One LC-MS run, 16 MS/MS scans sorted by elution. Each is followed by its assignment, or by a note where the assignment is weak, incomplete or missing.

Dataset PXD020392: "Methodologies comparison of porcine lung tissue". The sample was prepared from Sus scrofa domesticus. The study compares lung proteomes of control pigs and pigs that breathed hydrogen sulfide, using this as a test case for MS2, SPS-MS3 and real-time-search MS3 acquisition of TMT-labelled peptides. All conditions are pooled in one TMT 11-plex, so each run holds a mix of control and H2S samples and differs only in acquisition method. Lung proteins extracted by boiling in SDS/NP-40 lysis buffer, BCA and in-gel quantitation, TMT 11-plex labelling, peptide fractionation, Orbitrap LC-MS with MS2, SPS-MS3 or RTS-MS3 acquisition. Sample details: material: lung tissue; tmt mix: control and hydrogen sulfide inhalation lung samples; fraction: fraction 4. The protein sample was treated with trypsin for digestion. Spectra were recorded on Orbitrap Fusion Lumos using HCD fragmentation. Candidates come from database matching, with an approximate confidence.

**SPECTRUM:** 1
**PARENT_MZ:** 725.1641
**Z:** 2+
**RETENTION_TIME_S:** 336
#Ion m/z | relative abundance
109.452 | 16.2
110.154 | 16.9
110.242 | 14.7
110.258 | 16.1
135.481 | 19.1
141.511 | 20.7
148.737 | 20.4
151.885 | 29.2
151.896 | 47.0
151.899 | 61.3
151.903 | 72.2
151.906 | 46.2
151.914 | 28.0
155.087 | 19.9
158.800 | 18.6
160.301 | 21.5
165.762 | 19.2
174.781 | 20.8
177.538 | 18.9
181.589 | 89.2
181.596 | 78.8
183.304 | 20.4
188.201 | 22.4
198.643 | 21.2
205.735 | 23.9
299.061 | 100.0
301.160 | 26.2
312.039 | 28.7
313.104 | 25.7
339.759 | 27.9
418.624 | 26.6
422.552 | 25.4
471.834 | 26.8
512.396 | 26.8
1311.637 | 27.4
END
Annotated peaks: none made
Possible peptides: none found

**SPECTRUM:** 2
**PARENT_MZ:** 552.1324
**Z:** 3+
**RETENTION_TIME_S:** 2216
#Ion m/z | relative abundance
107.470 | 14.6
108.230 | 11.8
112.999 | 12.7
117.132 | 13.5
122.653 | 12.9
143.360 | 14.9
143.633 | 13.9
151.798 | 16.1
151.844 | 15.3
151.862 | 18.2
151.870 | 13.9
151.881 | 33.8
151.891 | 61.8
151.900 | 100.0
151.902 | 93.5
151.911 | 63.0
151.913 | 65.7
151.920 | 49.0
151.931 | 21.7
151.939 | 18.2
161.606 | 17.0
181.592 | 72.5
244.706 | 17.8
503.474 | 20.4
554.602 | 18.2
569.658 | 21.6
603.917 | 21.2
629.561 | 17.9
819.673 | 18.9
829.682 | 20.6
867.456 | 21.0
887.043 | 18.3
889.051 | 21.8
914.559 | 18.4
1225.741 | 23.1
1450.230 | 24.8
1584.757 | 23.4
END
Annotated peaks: none made
Possible peptides: not identified

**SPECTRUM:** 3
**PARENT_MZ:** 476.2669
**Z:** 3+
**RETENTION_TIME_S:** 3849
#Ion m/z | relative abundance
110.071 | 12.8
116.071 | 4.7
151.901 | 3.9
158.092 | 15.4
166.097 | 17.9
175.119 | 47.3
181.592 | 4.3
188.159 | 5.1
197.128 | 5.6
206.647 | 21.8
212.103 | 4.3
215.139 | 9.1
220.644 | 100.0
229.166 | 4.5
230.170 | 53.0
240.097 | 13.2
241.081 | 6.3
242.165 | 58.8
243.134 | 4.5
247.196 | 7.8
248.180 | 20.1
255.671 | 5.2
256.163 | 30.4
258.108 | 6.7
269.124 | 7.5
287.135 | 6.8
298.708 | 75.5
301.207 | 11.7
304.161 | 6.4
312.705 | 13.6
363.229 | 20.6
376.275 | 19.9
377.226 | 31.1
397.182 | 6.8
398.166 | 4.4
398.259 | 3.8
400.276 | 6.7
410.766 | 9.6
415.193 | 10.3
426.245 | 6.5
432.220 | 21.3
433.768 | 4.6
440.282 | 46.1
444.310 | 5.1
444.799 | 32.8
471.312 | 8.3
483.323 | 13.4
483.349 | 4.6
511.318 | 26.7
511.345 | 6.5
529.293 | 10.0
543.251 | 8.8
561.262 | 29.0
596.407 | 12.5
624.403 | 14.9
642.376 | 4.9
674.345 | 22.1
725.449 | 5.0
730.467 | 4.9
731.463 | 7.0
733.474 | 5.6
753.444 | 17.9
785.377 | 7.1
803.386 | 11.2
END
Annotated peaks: none made
Possible peptides: none found

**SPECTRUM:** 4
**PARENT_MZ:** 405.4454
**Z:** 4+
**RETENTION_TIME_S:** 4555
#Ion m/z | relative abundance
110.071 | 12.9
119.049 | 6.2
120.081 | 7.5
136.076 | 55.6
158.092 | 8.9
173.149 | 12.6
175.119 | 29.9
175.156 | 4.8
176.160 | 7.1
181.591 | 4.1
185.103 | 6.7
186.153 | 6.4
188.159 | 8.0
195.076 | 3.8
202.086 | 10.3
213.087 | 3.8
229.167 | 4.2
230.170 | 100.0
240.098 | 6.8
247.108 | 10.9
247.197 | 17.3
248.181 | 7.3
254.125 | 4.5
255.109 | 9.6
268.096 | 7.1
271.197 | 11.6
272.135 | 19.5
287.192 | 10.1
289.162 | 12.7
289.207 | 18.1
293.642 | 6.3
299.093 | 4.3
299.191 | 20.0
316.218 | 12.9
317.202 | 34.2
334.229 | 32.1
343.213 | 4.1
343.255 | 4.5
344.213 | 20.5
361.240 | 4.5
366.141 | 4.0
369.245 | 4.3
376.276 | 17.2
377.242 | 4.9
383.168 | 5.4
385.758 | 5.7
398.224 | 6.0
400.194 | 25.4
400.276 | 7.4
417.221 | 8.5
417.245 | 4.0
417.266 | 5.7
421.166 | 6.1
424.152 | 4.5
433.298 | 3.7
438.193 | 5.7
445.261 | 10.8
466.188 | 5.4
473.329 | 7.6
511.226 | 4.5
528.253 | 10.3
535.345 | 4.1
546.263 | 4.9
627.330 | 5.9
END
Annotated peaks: none made
Possible peptides: none found

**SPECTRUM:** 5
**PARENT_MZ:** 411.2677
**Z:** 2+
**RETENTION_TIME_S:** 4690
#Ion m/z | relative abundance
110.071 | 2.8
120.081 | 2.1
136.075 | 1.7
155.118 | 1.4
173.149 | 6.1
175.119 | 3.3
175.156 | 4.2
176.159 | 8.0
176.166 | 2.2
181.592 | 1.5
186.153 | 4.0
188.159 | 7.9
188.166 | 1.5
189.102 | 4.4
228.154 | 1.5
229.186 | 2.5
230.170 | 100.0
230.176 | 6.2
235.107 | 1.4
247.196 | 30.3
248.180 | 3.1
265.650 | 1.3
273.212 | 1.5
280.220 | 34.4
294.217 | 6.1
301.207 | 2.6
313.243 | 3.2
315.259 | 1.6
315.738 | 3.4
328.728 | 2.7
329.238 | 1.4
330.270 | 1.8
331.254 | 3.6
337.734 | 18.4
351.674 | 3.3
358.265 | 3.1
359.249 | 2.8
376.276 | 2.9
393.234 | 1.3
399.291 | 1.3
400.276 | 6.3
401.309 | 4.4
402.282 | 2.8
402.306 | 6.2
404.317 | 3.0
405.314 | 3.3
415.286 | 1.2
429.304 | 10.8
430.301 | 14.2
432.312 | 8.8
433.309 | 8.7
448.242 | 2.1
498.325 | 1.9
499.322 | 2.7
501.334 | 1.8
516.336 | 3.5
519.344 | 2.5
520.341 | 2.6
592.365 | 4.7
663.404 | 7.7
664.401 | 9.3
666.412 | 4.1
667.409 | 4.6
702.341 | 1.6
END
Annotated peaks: none made
Possible peptides: no reliable match

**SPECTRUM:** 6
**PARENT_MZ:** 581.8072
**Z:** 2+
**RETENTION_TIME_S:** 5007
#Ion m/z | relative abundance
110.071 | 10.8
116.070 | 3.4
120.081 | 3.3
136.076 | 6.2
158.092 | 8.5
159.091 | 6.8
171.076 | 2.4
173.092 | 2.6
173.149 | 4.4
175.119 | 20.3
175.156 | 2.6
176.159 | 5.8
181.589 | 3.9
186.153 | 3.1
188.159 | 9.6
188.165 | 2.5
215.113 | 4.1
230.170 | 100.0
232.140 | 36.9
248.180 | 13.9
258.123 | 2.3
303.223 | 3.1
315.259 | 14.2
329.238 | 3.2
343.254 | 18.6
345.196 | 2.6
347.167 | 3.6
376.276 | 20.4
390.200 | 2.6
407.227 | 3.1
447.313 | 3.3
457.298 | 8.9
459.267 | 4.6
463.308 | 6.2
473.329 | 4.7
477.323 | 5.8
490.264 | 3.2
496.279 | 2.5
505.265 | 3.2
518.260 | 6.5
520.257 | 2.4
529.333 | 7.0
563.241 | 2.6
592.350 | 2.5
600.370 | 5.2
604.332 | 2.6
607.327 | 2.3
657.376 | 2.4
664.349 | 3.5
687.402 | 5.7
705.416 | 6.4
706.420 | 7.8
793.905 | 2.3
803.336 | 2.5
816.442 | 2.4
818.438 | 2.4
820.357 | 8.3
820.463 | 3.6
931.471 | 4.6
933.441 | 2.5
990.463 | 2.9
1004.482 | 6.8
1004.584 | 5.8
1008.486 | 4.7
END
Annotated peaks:
* 175.119 = y1
* 232.140 = y2
* 347.167 = y3
* 563.241 = y5
* 820.357 = y7
* 343.254 = b1
* 529.333 = b2
* 600.370 = b3
* 687.402 = b4
* 816.442 = b5
* 931.471 = b6
* 158.092 = y1-NH3
* 215.113 = y2-NH3
* 803.336 = y7-NH3
* 315.259 = a1
* 159.091 = immonium W
* 230.170 = whole tag
Possible peptides:
1. [TMT6plex]-IWASEDGR (confidence 80%)
2. [TMT6plex]-IWATDDGR (confidence 10%)
More than one peptide fits the precursor and some of the fragments.

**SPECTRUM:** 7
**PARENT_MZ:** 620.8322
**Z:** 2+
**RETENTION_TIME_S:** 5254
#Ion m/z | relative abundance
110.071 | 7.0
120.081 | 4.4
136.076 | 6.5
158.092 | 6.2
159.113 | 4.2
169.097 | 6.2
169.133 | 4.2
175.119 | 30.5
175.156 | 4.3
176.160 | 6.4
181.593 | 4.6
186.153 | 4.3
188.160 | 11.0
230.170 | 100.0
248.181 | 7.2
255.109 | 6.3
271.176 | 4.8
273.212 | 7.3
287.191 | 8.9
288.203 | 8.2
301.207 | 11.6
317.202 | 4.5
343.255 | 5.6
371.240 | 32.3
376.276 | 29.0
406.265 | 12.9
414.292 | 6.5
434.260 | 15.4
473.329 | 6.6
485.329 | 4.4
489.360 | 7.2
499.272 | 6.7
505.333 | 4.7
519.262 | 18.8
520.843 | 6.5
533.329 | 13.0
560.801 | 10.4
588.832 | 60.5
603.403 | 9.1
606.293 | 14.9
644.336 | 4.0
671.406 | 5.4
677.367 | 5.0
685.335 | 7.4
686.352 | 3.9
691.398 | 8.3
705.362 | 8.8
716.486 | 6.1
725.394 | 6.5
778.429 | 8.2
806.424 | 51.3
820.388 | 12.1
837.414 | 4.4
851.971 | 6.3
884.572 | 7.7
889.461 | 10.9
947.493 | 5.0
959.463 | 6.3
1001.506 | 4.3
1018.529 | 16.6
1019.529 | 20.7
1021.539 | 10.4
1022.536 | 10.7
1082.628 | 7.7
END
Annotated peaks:
* 175.119 = y1
* 288.203 = y2
* 287.191 = b1
* 434.260 = b2
* 533.329 = b3
* 691.398 = b5
* 806.424 = b6
* 158.092 = y1-NH3
* 271.176 = y2-NH3
* 371.240 = y3-CH4SO
* 644.336 = y6-CH4SO
* 889.461 = b7-CH4SO
* 406.265 = a2
* 505.333 = a3
* 778.429 = a6
* 588.832 = precursor-CH4SO++
* 120.081 = immonium F
* 230.170 = whole tag
Possible peptides:
1. [TMT6plex]-GFVSADM[Oxidation]IR (confidence 90%)
Modified residues: a TMT 6/10/11-plex tag on the N-terminus and oxidation on M7; Calculated monoisotopic mass: 1239.6484 Da; Bonds covered: 7 of 8
Probable co-eluting peptide: [TMT6plex]-SSDSVDRPALNLK[TMT6plex], 3+, precursor 620.69. Ions: y1 376.276, y2 489.360, b3 519.262, y3 603.403, b4 606.293, b5 705.362, y4 716.486, b6 820.388, y6 884.572

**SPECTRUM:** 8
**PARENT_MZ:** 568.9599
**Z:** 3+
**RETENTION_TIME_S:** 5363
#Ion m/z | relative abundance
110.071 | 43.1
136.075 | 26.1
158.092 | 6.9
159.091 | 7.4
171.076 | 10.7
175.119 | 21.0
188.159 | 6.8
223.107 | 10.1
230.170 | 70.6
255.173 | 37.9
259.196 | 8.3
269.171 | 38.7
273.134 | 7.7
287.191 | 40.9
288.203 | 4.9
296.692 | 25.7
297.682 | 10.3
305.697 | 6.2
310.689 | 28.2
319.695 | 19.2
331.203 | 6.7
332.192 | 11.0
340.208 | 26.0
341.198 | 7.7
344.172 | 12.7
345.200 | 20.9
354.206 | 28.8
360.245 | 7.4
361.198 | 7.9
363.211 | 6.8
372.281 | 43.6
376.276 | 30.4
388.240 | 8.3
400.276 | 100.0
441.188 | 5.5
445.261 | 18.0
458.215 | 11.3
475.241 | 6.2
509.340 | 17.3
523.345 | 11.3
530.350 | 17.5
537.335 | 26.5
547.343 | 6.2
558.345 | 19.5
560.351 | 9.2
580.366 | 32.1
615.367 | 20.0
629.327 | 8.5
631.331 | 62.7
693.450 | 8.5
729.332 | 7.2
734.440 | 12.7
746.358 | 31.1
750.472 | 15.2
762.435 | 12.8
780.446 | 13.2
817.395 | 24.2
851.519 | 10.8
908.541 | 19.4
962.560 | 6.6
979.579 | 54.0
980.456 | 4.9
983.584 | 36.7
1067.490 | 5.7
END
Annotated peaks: none made
Possible peptides: unassigned
Some peaks fit a peptide that may have been co-isolated: [TMT6plex]-GTGLGFK[TMT6plex], 2+, precursor 569.36. Ions: y1 376.276, b2 388.240, b3 445.261, y2 523.345, b4 558.345, y3 580.366, b5 615.367, y4 693.450, y5 750.472, b6 762.435, y6 851.519

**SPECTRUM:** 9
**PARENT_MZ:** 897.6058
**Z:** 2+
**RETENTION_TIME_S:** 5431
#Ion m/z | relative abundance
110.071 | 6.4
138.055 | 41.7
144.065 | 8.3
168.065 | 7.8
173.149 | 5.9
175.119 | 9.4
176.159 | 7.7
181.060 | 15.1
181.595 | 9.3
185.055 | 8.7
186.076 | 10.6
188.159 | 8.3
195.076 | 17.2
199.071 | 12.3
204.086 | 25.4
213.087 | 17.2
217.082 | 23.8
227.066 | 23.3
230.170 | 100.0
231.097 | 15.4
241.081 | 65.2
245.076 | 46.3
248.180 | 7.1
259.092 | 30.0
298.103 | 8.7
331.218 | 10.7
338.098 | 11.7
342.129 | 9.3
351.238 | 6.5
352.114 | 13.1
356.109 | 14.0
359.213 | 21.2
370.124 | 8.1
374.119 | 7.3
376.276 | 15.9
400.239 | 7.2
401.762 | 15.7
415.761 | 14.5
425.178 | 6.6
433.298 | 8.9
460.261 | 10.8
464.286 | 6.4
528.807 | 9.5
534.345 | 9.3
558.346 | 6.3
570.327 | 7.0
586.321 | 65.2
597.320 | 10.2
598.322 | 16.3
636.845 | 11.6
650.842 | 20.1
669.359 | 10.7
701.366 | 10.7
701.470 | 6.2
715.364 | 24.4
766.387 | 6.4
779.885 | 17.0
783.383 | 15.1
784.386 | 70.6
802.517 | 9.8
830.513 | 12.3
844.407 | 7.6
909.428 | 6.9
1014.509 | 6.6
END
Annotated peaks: none made
Possible peptides: unidentified

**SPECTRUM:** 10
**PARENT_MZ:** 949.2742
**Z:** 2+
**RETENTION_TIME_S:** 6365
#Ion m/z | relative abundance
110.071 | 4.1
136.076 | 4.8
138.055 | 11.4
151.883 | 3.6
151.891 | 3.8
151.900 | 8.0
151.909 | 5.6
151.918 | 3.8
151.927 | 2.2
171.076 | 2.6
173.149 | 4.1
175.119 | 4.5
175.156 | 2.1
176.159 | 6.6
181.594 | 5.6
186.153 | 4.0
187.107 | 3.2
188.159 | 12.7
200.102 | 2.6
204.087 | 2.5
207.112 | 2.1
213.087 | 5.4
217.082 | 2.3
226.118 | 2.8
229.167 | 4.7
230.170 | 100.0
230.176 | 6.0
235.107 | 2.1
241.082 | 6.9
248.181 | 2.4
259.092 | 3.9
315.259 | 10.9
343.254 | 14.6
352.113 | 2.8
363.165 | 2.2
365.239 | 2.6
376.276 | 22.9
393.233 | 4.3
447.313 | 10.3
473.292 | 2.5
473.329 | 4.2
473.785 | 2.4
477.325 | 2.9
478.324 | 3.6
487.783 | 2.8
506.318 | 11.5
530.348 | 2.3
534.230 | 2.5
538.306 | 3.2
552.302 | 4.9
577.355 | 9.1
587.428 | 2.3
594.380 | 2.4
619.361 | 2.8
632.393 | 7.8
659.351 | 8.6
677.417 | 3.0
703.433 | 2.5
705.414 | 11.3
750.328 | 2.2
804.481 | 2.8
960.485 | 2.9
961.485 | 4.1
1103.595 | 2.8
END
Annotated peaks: none made
Possible peptides: none found

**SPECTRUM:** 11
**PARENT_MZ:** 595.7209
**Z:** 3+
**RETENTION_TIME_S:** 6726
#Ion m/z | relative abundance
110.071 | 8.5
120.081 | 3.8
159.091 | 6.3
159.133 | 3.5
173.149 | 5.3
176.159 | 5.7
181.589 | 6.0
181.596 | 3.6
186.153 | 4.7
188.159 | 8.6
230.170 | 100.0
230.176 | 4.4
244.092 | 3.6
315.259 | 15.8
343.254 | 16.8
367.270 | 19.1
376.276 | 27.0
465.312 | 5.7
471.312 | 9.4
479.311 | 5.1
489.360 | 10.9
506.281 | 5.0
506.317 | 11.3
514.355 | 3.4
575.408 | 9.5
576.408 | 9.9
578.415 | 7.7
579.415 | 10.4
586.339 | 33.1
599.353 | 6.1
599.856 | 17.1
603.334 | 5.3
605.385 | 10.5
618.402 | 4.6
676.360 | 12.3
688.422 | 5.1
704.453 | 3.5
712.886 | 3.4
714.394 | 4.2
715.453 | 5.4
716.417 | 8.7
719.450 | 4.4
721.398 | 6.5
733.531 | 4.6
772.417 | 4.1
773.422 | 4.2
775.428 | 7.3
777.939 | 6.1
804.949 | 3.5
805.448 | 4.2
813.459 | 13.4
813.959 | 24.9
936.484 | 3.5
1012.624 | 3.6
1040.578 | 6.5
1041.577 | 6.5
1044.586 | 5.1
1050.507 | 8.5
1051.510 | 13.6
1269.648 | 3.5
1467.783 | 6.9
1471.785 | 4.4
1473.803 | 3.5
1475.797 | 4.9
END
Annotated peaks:
* 376.276 = y1
* 489.360 = y2
* 618.402 = y3
* 715.453 = y4
* 343.254 = b1
* 479.311 = b4++
* 315.259 = a1
* 230.170 = whole tag
Possible peptides:
1. [TMT6plex]-LK[TMT6plex]QELPELK[TMT6plex] (confidence 90%)
Modified residues: a TMT 6/10/11-plex tag on the N-terminus, a TMT 6/10/11-plex tag on K2 and a TMT 6/10/11-plex tag on K9; Calculated monoisotopic mass: 1784.1380 Da; Bonds covered: 6 of 8

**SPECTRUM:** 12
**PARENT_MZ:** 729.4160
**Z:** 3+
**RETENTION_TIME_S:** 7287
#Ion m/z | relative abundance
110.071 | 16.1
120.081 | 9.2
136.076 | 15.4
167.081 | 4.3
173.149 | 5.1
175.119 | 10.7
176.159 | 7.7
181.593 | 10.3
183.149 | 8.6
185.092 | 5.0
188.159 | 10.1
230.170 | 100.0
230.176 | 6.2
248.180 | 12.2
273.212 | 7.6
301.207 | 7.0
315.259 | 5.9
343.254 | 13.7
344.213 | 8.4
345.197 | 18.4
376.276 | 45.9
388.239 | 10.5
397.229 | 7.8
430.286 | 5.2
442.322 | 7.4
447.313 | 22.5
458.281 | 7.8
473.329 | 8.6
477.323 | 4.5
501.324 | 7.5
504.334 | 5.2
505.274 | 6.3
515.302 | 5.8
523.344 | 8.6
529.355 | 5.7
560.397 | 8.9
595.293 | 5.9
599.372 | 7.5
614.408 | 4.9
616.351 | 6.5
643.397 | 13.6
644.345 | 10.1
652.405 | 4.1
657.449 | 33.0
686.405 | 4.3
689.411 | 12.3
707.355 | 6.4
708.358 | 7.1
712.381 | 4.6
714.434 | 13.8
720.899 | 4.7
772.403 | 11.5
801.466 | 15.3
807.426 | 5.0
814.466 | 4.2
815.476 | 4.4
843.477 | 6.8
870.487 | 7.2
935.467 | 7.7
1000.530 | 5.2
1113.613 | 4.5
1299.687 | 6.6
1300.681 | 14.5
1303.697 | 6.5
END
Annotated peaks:
* 376.276 = y1
* 477.323 = y2
* 343.254 = b1
* 599.372 = b4
* 397.229 = b6++
* 505.274 = b8-H2O++
* 315.259 = a1
* 110.071 = immonium H
* 120.081 = immonium F
* 230.170 = whole tag
Possible peptides:
1. [TMT6plex]-INAAHGFSLIQVDNTK[TMT6plex] (confidence 55%)

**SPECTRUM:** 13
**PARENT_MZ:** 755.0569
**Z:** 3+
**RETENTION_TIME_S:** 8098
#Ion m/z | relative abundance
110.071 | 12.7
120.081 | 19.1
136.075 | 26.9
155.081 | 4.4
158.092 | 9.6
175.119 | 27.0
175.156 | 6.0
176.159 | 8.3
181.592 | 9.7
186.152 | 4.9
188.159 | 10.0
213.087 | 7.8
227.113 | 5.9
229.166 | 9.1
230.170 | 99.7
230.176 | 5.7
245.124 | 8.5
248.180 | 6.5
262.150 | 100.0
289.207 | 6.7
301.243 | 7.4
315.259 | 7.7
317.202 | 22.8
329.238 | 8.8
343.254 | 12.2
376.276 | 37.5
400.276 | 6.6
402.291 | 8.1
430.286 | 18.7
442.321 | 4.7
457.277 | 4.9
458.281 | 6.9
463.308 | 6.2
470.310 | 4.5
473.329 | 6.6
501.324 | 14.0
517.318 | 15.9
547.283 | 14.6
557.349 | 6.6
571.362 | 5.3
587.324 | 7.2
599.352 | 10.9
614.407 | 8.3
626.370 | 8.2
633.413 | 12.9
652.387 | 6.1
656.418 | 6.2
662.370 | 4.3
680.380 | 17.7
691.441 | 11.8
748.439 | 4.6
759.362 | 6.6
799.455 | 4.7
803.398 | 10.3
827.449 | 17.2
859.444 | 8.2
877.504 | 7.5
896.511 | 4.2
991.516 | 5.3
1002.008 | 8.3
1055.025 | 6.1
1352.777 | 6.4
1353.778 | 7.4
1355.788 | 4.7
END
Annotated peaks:
* 175.119 = y1
* 262.150 = y2
* 547.283 = y5
* 759.362 = y7
* 317.202 = b1
* 430.286 = b2
* 517.318 = b3
* 680.380 = b4
* 827.449 = b5
* 158.092 = y1-NH3
* 245.124 = y2-NH3
* 662.370 = b4-H2O
* 289.207 = a1
* 402.291 = a2
* 652.387 = a4
* 799.455 = a5
* 213.087 = internal PD
* 120.081 = immonium F
* 136.075 = immonium Y
* 230.170 = whole tag
Possible peptides:
1. [TMT6plex]-SLSYFYTAVSRPDLGDSR (confidence 99%)
Modified residues: a TMT 6/10/11-plex tag on the N-terminus; Calculated monoisotopic mass: 2262.1484 Da; Bonds covered: 9 of 17

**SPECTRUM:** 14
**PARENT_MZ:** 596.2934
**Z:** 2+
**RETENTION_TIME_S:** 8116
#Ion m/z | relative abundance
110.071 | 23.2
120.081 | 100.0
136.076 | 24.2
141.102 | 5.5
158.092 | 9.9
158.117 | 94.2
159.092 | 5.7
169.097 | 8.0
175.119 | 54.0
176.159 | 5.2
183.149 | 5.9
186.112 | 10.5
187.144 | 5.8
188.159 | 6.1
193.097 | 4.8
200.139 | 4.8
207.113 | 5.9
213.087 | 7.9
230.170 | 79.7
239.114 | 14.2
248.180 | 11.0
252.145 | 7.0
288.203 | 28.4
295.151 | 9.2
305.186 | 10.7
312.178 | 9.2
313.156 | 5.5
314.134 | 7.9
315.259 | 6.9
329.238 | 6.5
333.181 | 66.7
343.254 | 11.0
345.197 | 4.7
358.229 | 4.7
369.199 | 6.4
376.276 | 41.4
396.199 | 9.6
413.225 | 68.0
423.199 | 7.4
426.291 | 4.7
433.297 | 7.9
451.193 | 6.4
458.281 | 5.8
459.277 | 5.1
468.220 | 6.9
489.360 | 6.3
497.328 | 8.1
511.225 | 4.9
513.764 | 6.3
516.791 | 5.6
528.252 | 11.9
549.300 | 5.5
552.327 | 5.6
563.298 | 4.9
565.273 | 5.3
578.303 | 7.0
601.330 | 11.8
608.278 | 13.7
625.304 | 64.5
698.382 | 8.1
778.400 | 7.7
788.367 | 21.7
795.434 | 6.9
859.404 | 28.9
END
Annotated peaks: none made
Possible peptides: no confident match

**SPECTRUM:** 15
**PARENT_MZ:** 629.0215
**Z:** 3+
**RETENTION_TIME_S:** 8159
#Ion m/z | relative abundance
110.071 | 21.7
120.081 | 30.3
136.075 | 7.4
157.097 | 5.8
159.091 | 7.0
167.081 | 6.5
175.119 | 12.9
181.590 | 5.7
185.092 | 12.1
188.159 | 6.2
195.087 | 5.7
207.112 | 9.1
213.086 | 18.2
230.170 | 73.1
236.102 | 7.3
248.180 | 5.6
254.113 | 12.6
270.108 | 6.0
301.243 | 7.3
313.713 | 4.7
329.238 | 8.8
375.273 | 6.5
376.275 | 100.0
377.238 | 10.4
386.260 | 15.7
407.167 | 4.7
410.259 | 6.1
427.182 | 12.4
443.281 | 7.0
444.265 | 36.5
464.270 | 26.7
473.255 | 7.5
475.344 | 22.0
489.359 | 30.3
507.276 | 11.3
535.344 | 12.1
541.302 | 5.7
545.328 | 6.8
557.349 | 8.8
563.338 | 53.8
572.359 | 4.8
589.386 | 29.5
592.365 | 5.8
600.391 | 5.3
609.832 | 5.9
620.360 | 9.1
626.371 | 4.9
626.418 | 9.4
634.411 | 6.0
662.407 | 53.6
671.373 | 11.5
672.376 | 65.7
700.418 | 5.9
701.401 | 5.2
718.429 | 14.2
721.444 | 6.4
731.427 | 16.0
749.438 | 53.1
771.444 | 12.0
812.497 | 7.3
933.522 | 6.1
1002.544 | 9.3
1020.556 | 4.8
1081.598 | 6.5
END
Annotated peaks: none made
Possible peptides: unknown
Some peaks fit a peptide that may have been co-isolated: [TMT6plex]-VDIDVPDVDVHGPDWHLK[TMT6plex], 4+, precursor 629.34. Ions: y1 376.275, b2 444.265, y2 489.359, b3 557.349, y3 626.418, b4 672.376, b5 771.444, y4 812.497, y7 1081.598

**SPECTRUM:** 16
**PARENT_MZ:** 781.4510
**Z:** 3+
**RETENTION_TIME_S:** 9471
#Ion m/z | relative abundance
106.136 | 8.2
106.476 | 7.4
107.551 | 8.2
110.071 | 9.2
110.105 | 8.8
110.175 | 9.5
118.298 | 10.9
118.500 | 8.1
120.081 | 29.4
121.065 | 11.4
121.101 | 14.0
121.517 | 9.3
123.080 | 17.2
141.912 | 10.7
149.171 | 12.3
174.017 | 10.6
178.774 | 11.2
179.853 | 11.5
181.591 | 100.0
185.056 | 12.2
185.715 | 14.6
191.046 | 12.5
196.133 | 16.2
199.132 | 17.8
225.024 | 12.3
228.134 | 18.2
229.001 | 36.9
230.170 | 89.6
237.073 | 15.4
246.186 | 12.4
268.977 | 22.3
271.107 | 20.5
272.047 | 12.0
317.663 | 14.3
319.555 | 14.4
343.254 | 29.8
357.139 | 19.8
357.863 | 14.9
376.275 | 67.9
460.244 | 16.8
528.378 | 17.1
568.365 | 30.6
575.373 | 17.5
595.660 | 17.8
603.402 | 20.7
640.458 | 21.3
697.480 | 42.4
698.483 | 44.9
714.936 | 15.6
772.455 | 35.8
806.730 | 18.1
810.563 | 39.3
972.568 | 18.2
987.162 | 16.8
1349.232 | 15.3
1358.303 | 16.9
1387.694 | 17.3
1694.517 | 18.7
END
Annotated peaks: none made
Possible peptides: unknown